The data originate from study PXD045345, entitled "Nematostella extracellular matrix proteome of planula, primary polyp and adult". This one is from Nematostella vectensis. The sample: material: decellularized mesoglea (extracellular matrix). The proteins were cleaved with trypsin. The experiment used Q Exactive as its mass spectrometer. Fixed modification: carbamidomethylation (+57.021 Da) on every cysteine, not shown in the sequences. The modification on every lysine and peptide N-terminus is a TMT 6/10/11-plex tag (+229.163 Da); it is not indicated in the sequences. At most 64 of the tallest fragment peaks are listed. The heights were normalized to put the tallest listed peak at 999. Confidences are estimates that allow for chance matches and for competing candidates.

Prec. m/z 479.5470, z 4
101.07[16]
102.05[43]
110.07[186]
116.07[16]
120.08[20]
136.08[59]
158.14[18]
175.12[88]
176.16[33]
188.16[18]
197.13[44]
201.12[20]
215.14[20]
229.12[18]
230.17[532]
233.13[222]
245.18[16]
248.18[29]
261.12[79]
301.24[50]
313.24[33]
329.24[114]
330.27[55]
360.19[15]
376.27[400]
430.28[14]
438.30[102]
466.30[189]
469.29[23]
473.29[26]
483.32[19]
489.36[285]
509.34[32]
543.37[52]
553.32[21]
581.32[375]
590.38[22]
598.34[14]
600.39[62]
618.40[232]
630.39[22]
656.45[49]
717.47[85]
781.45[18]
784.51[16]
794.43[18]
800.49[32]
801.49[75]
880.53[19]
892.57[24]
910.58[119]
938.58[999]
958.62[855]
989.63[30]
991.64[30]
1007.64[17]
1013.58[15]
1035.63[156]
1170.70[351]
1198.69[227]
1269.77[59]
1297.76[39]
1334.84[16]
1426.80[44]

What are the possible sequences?
VHDKPYVELK
P(correct): 99%

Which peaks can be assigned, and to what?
[(102.05, "immonium E"), (110.07, "immonium H"), (136.08, "immonium Y"), (201.12, "int. VE-CO"), (229.12, "int. VE"), (230.17, "whole tag"), (233.13, "int. PY-CO"), (245.18, "y2 2+"), (261.12, "int. PY"), (301.24, "a1"), (329.24, "b1"), (360.19, "int. PYV"), (376.27, "y1"), (438.30, "a2"), (466.30, "b2"), (473.29, "int. DK"), (489.36, "y2"), (581.32, "b3"), (600.39, "y3-H2O"), (618.40, "y3"), (717.47, "y4"), (880.53, "y5"), (910.58, "a4"), (938.58, "b4"), (1007.64, "a5"), (1035.63, "b5"), (1170.70, "a6"), (1198.69, "b6"), (1269.77, "a7"), (1297.76, "b7"), (1334.84, "y7"), (1426.80, "b8")]

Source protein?
ubiquitinyl hydrolase 1 (NEMVEDRAFT_v1g243609, A7S8P2), residues 766 to 775.